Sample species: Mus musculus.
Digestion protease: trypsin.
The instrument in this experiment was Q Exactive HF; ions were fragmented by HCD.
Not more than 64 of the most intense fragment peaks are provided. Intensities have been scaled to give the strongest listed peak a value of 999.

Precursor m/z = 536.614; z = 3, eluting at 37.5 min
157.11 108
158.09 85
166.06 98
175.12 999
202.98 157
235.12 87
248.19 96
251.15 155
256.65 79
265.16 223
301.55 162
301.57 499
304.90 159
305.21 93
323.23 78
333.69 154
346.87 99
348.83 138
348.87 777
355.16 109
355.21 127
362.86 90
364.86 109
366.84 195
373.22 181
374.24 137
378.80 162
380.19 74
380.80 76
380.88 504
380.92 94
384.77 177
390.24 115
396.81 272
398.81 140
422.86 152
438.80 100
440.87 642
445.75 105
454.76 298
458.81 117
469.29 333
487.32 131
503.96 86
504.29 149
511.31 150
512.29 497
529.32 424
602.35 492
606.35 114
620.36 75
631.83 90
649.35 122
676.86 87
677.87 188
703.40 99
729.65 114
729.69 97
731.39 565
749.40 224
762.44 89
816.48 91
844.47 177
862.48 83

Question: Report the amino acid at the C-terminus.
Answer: R = arginine.

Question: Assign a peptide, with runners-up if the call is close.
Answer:
#1 [+304.2071]-S[+79.9663]LDEIHPTRR, very strong

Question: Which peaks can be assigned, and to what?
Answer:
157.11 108 y1-H2O
158.09 85 y1-NH3
166.06 98 n/a
175.12 999 y1
202.98 157 n/a
235.12 87 n/a
248.19 96 n/a
251.15 155 n/a
256.65 79 y4-NH3 2+
265.16 223 y4 2+
301.55 162 n/a
301.57 499 n/a
304.90 159 n/a
305.21 93 cleaved tag
323.23 78 n/a
333.69 154 y5 2+
346.87 99 n/a
348.83 138 n/a
348.87 777 n/a
355.16 109 n/a
355.21 127 internal-PTR
362.86 90 n/a
364.86 109 n/a
366.84 195 n/a
373.22 181 n/a
374.24 137 n/a
378.80 162 n/a
380.19 74 internal-EIH
380.80 76 n/a
380.88 504 n/a
380.92 94 n/a
384.77 177 n/a
390.24 115 y6 2+
396.81 272 n/a
398.81 140 n/a
422.86 152 n/a
438.80 100 n/a
440.87 642 n/a
445.75 105 y7-H2O 2+
454.76 298 y7 2+
458.81 117 n/a
469.29 333 n/a
487.32 131 b2-H3PO4
503.96 86 precursor-H3PO4 3+
504.29 149 precursor-H3PO4 3+ iso1
511.31 150 y4-H2O
512.29 497 y4-NH3
529.32 424 y4
602.35 492 b3-H3PO4
606.35 114 n/a
620.36 75 n/a
631.83 90 n/a
649.35 122 y5-NH3
676.86 87 n/a
677.87 188 n/a
703.40 99 n/a
729.65 114 n/a
729.69 97 n/a
731.39 565 b4-H3PO4
749.40 224 n/a
762.44 89 y6-NH3
816.48 91 n/a
844.47 177 b5-H3PO4
862.48 83 n/a

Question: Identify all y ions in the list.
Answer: y1, y4, y5, y6 and y7.

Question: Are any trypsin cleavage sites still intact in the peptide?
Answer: The enzyme failed to cut after R9, giving a count of 1.